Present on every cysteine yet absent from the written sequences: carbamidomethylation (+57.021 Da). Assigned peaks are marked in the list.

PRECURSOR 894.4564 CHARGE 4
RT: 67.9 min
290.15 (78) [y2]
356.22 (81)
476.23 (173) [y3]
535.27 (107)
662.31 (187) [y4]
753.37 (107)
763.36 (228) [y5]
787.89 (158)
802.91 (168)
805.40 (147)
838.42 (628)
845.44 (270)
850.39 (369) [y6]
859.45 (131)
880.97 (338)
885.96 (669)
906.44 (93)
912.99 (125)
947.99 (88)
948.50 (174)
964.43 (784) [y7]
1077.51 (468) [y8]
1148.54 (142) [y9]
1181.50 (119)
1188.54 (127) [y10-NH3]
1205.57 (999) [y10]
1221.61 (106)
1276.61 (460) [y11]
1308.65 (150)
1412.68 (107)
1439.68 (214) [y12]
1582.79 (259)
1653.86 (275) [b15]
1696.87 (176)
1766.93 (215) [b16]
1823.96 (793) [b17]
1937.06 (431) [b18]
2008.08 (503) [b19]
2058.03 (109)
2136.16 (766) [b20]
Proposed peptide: LKPTSTKPTHDGYVQLGIAQYAGALNSTWWDR
How sure: 0.99
Chemical formula: C162H244N44O48; Theoretical neutral mass: 3573.8005 Da; Mass error: -1.1 ppm; Matched intensity: 63%; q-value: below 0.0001; Protein: Vacuolar aminopeptidase 1 (SMACR_04402, A0A8S8ZKZ4); Location: 148-179; Species: Sordaria macrospora; Residues whose order the peaks leave open: L1-Q15, D31-R32

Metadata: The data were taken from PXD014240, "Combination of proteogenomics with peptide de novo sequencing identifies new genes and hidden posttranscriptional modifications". Sample: Sordaria macrospora. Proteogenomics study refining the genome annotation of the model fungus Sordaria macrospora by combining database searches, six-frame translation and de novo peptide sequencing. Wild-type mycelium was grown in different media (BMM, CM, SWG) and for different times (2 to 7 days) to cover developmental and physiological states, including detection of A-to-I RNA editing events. Conditions of this sample: strain: R19027 (wild type); genotype: wild type; genome: PRJNA391581; material: mycelium; time: 7 days; medium: BMM liquid medium; method: trypsin digestion, pH 8. The peptides result from digestion with trypsin.